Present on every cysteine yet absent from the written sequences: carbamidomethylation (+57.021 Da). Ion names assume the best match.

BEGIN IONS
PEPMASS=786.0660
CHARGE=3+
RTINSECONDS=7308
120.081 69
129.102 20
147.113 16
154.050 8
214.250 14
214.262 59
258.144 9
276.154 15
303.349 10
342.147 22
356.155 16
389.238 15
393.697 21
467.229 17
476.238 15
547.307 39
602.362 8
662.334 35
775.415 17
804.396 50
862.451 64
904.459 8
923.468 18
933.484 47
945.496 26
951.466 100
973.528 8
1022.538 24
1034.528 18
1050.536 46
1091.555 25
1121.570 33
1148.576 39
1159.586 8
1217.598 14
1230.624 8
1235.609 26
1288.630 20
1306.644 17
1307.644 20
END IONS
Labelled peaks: 147.113 = y1+, 276.154 = y2+, 389.238 = y3+, 547.307 = y5+, 662.334 = y6+, 775.415 = y7+, 862.451 = y8+, 933.484 = y9+, 1034.528 = y10+, 1091.555 = y11+, 1148.576 = y12+, 1235.609 = y13+, 1306.644 = y14+, 804.396 = b7+, 951.466 = b8+, 476.238 = b8++, 1050.536 = b9+, 1121.570 = b10+, 129.102 = y1-H2O+, 258.144 = y2-H2O+, 1217.598 = y13-H2O+, 1288.630 = y14-H2O+, 393.697 = b7-H2O++, 467.229 = b8-H2O++, 923.468 = a8+, 1022.538 = a9+, 120.081 = Imm-F, 1307.644 = y14+ 13C
Proposed peptides:
1. ERFLGNSFVASGGTASLDSAIEK - 0.99
Mods: none
Elemental formula: C102H162N28O36
Calculated monoisotopic mass: 2355.1707 Da
Error: +2.3 ppm
Cleavages seen: 15 of 22
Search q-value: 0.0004
Residues whose order the peaks leave open: E1-S7, S19-A20

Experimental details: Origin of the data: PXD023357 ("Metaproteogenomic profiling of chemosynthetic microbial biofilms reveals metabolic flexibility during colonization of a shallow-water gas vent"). Metaproteogenomic study of filamentous chemosynthetic microbial biofilms at a shallow-water CO2/H2S gas vent, comparing a young biofilm (grown 4 days on glass slides) with an established filament community on rocks. One sample of each stage was analysed by label-free metaproteomics, with metagenomes used for protein identification. Conditions of this sample: organism: microbial mat metagenome (Epsilon- and Gammaproteobacteria); material: filamentous microbial biofilm; setting: shallow-water marine gas vent, about 3 m depth; extract: total protein, Laemmli buffer and urea, in-gel trypsin digest; method: label-free nanoLC-MS/MS, C18, Q Exactive HF, data-dependent acquisition. Peptides were generated by digestion with trypsin.